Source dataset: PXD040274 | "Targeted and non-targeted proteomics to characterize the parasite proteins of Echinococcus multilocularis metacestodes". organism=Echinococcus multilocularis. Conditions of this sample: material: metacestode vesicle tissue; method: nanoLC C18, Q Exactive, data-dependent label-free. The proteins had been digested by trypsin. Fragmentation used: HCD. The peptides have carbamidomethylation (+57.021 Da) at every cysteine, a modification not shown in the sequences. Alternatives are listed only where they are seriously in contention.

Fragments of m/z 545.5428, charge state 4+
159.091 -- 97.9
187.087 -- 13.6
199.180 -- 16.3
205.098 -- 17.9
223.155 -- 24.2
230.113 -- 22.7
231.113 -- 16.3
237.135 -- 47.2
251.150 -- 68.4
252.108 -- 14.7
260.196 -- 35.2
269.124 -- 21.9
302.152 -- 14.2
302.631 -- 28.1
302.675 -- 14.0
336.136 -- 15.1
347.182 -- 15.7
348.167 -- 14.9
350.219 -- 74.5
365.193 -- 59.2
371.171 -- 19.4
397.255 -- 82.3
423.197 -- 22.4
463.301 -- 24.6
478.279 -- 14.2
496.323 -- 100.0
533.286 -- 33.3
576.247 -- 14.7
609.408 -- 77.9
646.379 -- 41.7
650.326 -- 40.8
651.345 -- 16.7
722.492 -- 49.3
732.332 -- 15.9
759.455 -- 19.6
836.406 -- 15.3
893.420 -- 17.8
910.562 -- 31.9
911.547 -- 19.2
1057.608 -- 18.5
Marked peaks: imm. W (159.091), internal FG (205.098), internal HL-CO (223.155), internal TQ (230.113), internal VH (237.135), internal HL (251.150), internal NH (252.108), y2 (260.196), internal GML (302.152), internal FGM (336.136), b3-H2O (347.182), b3-NH3 (348.167), internal IVH (350.219), b3 (365.193), y3 (397.255), internal HLGD (423.197), internal LIVH (463.301), b4 (478.279), y4 (496.323), y5 (609.408), b6 (650.326), y17 3+ (651.345), y6 (722.492), b7 (836.406), b8 (893.420), y8 (910.562)
Candidate peptides:
- LNHLGDWGTQFGMLIVHLK, 99%
PTMs: none | Molecular formula: C101H155N27O25S | Precursor error: +0.6 ppm | Explained intensity: 78% | Cleavages seen: 12 of 18 | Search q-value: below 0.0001 | From protein: arginine--tRNA ligase (EmuJ_000348100, A0A068XVN0) | Location: 236-254 | Neutral mass: 2178.142 Da | Residues whose order the peaks leave open: L1-N2, G5-D6, T9-F11, G12-M13, L18-K19